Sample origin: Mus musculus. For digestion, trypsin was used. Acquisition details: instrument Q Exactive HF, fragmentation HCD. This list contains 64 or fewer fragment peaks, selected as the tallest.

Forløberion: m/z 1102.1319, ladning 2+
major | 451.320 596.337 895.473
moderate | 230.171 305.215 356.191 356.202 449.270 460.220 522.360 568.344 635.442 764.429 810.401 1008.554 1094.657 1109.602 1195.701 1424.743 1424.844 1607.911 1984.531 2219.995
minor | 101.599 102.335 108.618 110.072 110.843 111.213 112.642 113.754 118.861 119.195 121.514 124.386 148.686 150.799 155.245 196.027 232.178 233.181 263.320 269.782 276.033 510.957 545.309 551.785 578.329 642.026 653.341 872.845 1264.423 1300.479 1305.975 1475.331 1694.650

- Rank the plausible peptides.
  (+304.21)-GSFPAMITPAYQIAK(+304.21)
Chance of being right: 0.99
Also possible: none

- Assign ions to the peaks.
  305.215	tag ion
449.270	b2
451.320	y1
460.220	internal PAYQ
522.360	y2
568.344	a3
578.329	b3-H2O
596.337	b3
635.442	y3
764.429	b5
895.473	b6
1008.554	b7
1094.657	y7
1109.602	b8
1195.701	y8
1607.911	y12